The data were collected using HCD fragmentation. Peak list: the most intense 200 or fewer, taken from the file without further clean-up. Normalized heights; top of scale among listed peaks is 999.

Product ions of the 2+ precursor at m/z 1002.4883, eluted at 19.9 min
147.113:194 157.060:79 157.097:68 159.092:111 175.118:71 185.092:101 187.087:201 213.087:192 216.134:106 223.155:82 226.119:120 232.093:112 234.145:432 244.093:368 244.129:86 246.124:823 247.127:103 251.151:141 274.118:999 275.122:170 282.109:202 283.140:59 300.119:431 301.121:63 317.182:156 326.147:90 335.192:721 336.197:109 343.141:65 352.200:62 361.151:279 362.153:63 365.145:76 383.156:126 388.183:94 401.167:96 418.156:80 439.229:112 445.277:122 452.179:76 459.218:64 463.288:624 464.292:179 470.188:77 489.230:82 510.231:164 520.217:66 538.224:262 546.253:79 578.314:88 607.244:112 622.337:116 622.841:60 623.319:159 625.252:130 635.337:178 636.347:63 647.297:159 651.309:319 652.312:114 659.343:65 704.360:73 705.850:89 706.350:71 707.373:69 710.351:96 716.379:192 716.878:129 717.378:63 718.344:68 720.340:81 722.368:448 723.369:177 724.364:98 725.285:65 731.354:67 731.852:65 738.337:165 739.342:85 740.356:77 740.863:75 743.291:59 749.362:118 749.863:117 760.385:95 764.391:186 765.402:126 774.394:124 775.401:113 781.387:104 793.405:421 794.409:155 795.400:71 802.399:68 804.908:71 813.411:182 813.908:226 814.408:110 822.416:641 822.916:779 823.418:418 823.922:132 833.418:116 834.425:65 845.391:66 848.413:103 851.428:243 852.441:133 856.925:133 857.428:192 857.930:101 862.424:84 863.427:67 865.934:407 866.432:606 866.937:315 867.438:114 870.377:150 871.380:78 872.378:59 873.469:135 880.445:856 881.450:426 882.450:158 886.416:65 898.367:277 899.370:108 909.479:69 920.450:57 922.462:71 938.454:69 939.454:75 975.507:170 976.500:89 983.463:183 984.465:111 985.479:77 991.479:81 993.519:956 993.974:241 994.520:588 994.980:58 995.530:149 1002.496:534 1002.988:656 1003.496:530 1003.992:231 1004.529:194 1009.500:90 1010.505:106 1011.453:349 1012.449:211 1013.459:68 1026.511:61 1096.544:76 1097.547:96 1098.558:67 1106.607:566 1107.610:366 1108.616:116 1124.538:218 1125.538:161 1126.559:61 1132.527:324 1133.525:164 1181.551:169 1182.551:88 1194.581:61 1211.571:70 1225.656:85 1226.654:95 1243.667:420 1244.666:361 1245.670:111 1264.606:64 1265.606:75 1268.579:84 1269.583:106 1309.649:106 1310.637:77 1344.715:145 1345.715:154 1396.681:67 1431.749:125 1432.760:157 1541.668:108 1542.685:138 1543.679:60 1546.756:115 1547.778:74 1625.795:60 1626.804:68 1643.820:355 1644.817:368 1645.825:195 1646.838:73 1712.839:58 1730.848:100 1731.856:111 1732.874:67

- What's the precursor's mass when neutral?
  Result 2002.962 Da; calc: (m/z − 1.00728) × 2.

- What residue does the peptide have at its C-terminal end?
  K, lysine.

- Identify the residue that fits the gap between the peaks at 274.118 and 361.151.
  The spacing of 87.033 matches serine (S), whose residue mass is 87.032.

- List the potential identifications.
  1. SWSPDSTHLLSASGDKTSK, near certain, 99%

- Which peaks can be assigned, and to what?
  147.11 = y1 | 157.10 = internal SP-28 | 159.09 = imm. W | 185.09 = internal SP | 213.09 = internal PD | 216.13 = y2-18 | 223.16 = internal HL-28 | 234.15 = y2 | 244.13 = internal DK | 246.12 = a2 | 247.13 = a2+i | 251.15 = internal HL | 274.12 = b2 | 275.12 = b2+i | 282.11 = internal SPD-18 | 300.12 = internal SPD | 301.12 = internal SPD+i | 317.18 = y3-18 | 326.15 = internal STH | 335.19 = y3 | 336.20 = y3+i | 343.14 = b3-18 | 352.20 = internal THL | 361.15 = b3 | 362.15 = b3+i | 388.18 = internal SGDK | 401.17 = internal PDST | 439.23 = internal STHL | 445.28 = y4-18 | 463.29 = y4 | 464.29 = y4+i | 538.22 = internal PDSTH | 578.31 = y5 | 622.34 = y12^2 | 622.84 = y12^2+i | 635.34 = y6 | 651.31 = internal PDSTHL | 652.31 = internal PDSTHL+i | 704.36 = y7-18 | 707.37 = y14-18^2 | 716.38 = y14^2 | 716.88 = y14^2+i | 717.38 = y14^2+2i | 722.37 = y7 | 723.37 = y7+i | 793.41 = y8 | 794.41 = y8+i | 813.41 = y16-18^2 | 813.91 = y16-17^2 | 814.41 = y16-17^2+i | 822.42 = y16^2 | 822.92 = y16^2+i | 823.42 = y16^2+2i | 823.92 = y16^2+3i | 856.93 = y17-18^2 | 857.43 = y17-18^2+i | 857.93 = y17-18^2+2i | 862.42 = y9-18 | 863.43 = y9-18+i | 865.93 = y17^2 | 866.43 = y17^2+i | 866.94 = y17^2+2i | 867.44 = y17^2+3i | 870.38 = a8 | 871.38 = a8+i | 872.38 = a8+2i | 880.45 = y9 | 881.45 = y9+i | 882.45 = y9+2i | 898.37 = b8 | 899.37 = b8+i | 975.51 = y10-18 | 983.46 = a9 | 984.47 = a9+i | 993.52 = y10 | 993.97 = parent-17^2 | 994.52 = y10+i | 995.53 = y10+2i | 1011.45 = b9 | 1012.45 = b9+i | 1013.46 = b9+2i | 1096.54 = a10 | 1097.55 = a10+i | 1098.56 = a10+2i | 1106.61 = y11 | 1107.61 = y11+i | 1108.62 = y11+2i | 1124.54 = b10 | 1125.54 = b10+i | 1211.57 = b11 | 1225.66 = y12-18 | 1226.65 = y12-18+i | 1243.67 = y12 | 1244.67 = y12+i | 1245.67 = y12+2i | 1264.61 = b12-18 | 1265.61 = b12-18+i | 1344.72 = y13 | 1345.72 = y13+i | 1431.75 = y14 | 1432.76 = y14+i | 1626.80 = y16-17 | 1643.82 = y16 | 1644.82 = y16+i | 1645.83 = y16+2i | 1646.84 = y16+3i | 1712.84 = y17-18 | 1730.85 = y17 | 1731.86 = y17+i | 1732.87 = y17+2i

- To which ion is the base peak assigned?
  The peak at m/z 274.118 is the ion b2, which here means the first 2 residues (SW), charge 1+.